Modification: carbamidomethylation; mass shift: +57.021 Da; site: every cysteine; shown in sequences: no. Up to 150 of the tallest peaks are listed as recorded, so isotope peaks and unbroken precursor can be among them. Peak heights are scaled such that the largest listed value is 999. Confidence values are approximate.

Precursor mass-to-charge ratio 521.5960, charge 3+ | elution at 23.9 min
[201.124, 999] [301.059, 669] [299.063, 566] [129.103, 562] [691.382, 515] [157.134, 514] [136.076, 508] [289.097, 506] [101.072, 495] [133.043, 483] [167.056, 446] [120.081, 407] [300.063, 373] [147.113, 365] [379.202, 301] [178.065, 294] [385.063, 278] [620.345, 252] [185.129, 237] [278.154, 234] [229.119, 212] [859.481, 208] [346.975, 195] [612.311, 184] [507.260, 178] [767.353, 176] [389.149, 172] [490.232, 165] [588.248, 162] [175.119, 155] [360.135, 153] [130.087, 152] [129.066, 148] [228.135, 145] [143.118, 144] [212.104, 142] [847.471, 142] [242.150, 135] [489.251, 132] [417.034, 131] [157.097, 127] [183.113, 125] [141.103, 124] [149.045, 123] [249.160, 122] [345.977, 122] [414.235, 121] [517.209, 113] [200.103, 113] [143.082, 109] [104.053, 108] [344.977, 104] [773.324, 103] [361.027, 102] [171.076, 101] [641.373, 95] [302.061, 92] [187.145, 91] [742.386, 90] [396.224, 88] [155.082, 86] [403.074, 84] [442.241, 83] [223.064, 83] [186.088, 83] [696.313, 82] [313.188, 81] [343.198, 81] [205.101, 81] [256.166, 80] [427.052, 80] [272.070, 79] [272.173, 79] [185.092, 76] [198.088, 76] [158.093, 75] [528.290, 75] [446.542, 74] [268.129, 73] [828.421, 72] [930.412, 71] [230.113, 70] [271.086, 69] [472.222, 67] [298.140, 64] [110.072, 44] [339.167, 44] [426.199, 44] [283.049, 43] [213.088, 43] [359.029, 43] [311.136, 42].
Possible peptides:
1) DLCQAQGVALQTMK (confident)
PTMs: only the fixed ones | Calculated monoisotopic mass: 1561.7592 Da | Precursor mass error: +4.4 ppm | From protein: Alpha-fetoprotein (AFP, P49066) | Location: 536-549 | Order taken from the database: D1-L2
Identified fragments: 201.124 -> a2, 129.103 -> y1-H2O, 691.382 -> y6, 101.072 -> imm(Q), 133.043 -> imm(C(cam)), 147.113 -> y1, 379.202 -> y3, 620.345 -> y5, 278.154 -> y2, 229.119 -> b2, 507.260 -> y4, 389.149 -> b3, 490.232 -> y4-NH3, 588.248 -> b5, 360.135 -> internal CQA, 130.087 -> y1-NH3, 228.135 -> internal GVA, 847.471 -> y8, 489.251 -> y4-H2O, 414.235 -> internal ALQT, 517.209 -> b4, 104.053 -> imm(M), 773.324 -> b7, 313.188 -> internal ALQ, 343.198 -> internal LQT

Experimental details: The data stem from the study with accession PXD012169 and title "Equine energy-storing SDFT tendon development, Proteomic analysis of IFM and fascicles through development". Material from Equus caballus was analysed. Sample details: material: superficial digital flexor tendon interfascicular matrix; time: foetus (6-9 months gestation). Protein digestion was performed with trypsin. Data were collected on Q Exactive.